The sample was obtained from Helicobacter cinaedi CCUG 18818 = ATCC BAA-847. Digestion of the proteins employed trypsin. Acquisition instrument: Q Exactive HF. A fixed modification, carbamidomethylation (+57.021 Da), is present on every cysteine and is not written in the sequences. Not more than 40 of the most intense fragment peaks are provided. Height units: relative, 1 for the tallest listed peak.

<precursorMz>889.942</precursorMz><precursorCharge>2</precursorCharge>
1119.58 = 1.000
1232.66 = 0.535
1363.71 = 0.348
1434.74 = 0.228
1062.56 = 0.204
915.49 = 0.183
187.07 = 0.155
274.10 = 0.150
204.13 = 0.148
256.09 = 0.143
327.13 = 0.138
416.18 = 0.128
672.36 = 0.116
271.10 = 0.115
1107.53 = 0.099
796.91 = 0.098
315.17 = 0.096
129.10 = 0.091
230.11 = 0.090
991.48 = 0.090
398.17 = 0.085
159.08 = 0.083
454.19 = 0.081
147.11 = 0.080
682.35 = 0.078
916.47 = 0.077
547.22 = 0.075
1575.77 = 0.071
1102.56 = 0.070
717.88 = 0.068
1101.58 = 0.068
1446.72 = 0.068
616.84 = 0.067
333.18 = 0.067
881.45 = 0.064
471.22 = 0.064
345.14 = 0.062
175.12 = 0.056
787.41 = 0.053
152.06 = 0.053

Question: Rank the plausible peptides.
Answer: GESAAMLGFSRPLEEGK (near certain, 99%)

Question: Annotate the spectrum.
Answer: 147.11 is y1; 204.13 is y2; 333.18 is y3; 672.36 is y6; 915.49 is y8; 1062.56 is y9; 1119.58 is y10; 1232.66 is y11; 616.84 is y11++; 1363.71 is y12; 682.35 is y12++; 1434.74 is y13; 717.88 is y13++; 796.91 is y15++; 187.07 is b2; 274.10 is b3; 345.14 is b4; 416.18 is b5; 547.22 is b6; 1107.53 is b11; 1446.72 is b14; 1575.77 is b15; 129.10 is y1-H2O; 315.17 is y3-H2O; 1101.58 is y10-H2O; 1102.56 is y10-NH3; 256.09 is b3-H2O; 327.13 is b4-H2O; 398.17 is b5-H2O; 159.08 is a2; 230.11 is int. SAA

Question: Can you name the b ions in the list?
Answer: b2, b3, b4, b5, b6, b11, b14 and b15.

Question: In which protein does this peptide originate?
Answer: Homoserine dehydrogenase (hom, A0AAI8MMZ2), residues 321 to 337; it is shared, with other genes numbering 1.